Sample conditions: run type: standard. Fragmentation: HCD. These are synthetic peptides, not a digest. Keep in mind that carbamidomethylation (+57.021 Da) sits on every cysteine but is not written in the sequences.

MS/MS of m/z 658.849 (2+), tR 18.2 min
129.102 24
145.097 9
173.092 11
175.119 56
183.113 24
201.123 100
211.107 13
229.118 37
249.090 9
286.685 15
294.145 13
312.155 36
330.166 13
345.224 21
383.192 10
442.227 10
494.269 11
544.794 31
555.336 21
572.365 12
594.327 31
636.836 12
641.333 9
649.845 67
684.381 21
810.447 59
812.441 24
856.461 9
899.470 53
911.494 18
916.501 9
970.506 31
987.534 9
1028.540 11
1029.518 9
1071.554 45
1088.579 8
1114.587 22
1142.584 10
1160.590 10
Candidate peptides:
  EVTASQEARGLR (prob. 99%)
Mods: none
Elemental formula: C53H93N19O20
Calculated mass: 1315.6844 Da
Backbone bonds with an ion: 7 of 11
Measured neutral mass: 1315.683 Da
Order not fixed by the main ion series: S5-E7, A8-R9, G10-L11
Peak labels: 145.097 [internal-TA-CO], 173.092 [internal-TA], 175.119 [y1], 201.123 [a2], 211.107 [b2-H2O], 229.118 [b2], 312.155 [b3-H2O], 330.166 [b3], 345.224 [y3], 383.192 [b4-H2O], 494.269 [y9++], 544.794 [y10++], 555.336 [y5-NH3], 572.365 [y5], 594.327 [y11++], 649.845 [parent-H2O++], 684.381 [y6-NH3], 812.441 [y7-NH3], 899.470 [y8-NH3], 916.501 [y8], 970.506 [y9-NH3], 987.534 [y9], 1071.554 [y10-NH3], 1088.579 [y10], 1114.587 [a11], 1142.584 [b11]